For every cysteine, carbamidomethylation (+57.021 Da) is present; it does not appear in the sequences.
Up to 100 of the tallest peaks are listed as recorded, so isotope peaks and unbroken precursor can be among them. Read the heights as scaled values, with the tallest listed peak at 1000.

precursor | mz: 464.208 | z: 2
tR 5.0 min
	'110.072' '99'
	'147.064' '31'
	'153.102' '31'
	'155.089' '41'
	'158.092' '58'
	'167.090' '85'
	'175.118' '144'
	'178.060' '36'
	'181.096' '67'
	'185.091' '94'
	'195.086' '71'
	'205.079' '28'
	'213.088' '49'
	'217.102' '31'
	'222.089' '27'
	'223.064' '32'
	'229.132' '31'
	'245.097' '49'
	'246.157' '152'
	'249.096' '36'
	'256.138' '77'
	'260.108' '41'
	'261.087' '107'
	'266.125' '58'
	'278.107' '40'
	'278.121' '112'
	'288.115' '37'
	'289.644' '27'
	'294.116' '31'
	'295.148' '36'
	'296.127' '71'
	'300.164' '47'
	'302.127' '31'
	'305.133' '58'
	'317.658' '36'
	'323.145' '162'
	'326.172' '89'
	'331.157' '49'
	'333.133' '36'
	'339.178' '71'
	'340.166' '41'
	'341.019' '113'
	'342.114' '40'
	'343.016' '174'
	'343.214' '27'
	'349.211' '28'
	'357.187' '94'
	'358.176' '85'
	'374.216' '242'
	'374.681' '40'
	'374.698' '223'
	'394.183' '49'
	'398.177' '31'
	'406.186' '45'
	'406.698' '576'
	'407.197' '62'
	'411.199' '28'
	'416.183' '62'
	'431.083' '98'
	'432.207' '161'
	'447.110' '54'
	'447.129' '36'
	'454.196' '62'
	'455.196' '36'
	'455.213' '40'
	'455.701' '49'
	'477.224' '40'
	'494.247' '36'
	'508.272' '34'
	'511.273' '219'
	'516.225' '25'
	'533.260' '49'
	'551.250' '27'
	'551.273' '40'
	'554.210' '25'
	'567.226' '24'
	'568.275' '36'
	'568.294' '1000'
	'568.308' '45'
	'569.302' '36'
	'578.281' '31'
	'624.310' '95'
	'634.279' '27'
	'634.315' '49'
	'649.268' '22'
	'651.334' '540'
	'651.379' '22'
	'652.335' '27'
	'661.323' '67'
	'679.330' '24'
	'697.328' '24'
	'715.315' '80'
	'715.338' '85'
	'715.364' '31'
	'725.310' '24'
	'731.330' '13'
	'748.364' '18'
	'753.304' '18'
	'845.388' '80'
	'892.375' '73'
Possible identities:
#1 DPM[+15.9949]GHQAR	0.99
Modified residues: oxidation on M3; Chemical formula: C36H58N14O13S; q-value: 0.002; Residues whose order the peaks leave open: none
Peaks accounted for: 110.072 (immonium H), 158.092 (y1-17), 167.090 (internal GH-28), 175.118 (y1), 185.091 (a2), 195.086 (internal GH), 213.088 (b2), 217.102 (internal PM[+15.9949]-28), 229.132 (y2-17), 245.097 (internal PM[+15.9949]), 246.157 (y2), 256.138 (y4^2+), 266.125 (internal HQ), 296.127 (b3-64), 323.145 (internal GHQ), 326.172 (y6-64^2+), 333.133 (b6-17^2+), 342.114 (b3-18), 357.187 (y3-17), 358.176 (y6^2+), 374.216 (y3), 374.698 (y7-64^2+), 394.183 (internal GHQA), 398.177 (y7-17^2+), 406.698 (y7^2+), 407.197 (y7^2+ isotope), 432.207 (precursor-64^2+), 455.213 (precursor-18^2+), 455.701 (precursor-17^2+), 494.247 (y4-17), 511.273 (y4), 551.273 (y5-17), 554.210 (b5), 568.294 (y5), 569.302 (y5 isotope), 651.334 (y6-64), 652.335 (y6-64 isotope), 715.338 (y6), 725.310 (a7), 753.304 (b7)

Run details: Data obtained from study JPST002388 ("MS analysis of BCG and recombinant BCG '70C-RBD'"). The study checks expression of a recombinant fusion protein (MPB70 C-terminal region with the SARS-CoV-2 spike receptor-binding domain) in Mycobacterium bovis BCG. Culture filtrate and cell lysate of parental BCG and recombinant BCG 70C-RBD were separated by SDS-PAGE, and bands near 40 and 60 kDa were analysed by LC-MS/MS. The sample: organism: Mycobacterium bovis BCG; medium: Sauton medium; extract: SDS-PAGE gel band, in-gel trypsin digest. Enzyme: trypsin. Measurements were performed with TripleTOF 5600 as the instrument.